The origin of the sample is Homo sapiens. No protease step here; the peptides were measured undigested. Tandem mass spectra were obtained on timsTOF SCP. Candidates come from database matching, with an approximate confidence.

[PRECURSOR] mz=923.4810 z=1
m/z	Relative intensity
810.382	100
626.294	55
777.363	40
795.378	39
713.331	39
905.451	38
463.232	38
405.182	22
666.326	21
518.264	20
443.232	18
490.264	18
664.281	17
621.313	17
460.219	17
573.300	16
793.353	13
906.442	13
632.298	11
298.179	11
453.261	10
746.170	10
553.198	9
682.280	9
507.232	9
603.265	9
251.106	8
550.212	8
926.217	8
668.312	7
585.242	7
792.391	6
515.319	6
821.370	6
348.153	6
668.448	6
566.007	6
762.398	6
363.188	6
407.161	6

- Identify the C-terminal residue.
  The residue is lysine (K).

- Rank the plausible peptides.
  LPSYGMQK
Confidence in the match: 99%
Other candidates: none

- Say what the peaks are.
    810.382 y7
  626.294 y5
  777.363 b7
  713.331 y6
  905.451 prec-H2O
  463.232 y4
  405.182 PSYG internal
  518.264 b5
  443.232 b4-H2O
  490.264 a5
  664.281 PSYGMQ internal
  793.353 y7-NH3
  906.442 prec-NH3
  298.179 b3
  251.106 SY internal
  348.153 PSY internal

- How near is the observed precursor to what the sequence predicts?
  From the calculated m/z, 923.4655, an error of +16.8 ppm follows.

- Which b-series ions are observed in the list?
  b3, b5 and b7.

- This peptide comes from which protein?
  ATP-dependent DNA/RNA helicase DHX36 (DHX36, Q9H2U1), residues 207 to 214.